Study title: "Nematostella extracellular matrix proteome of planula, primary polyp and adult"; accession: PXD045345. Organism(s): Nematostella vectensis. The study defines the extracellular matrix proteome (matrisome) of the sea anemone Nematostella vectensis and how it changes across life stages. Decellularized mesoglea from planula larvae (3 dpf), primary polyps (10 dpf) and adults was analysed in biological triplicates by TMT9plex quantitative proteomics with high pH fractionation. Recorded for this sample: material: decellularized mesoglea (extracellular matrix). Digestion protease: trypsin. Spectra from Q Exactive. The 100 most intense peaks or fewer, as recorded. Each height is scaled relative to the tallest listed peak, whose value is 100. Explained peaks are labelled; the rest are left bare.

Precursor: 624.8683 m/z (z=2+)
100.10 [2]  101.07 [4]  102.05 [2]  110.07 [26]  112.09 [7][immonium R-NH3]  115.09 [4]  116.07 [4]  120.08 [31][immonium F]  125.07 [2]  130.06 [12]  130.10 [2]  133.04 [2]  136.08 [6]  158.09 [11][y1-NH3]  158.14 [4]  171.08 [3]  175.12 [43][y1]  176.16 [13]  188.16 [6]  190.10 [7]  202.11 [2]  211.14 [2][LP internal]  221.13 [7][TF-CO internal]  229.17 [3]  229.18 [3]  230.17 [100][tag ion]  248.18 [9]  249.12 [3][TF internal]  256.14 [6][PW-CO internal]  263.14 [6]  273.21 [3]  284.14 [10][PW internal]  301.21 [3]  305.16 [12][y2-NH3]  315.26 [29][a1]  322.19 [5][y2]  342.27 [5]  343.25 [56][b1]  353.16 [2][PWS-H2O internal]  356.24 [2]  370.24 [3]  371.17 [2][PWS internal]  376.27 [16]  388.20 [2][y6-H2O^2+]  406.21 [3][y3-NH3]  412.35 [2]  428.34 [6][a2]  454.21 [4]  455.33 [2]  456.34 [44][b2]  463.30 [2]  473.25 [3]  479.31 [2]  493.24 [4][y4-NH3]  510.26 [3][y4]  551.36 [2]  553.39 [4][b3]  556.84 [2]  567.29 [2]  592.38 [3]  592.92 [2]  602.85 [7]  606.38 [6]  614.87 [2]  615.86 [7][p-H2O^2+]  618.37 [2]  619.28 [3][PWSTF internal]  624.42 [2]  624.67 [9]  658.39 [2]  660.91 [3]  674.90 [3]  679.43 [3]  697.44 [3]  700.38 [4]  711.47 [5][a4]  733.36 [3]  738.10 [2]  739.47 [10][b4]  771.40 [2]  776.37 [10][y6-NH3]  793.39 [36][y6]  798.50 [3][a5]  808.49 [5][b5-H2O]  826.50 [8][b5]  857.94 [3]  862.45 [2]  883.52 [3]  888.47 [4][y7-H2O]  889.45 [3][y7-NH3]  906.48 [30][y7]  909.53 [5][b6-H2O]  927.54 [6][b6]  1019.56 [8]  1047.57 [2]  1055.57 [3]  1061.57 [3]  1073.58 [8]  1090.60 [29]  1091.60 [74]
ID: [TMT6plex]-ILPWSTFR
Chance of being right: 0.99
Alternatives: n/a
Modified residues: a TMT 6/10/11-plex tag on the N-terminus | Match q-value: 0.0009 | Source protein: DNA-directed RNA polymerase subunit (NEMVEDRAFT_v1g229643, A7S8F9) | Residues: 481-488 | Residues the ladder does not order: none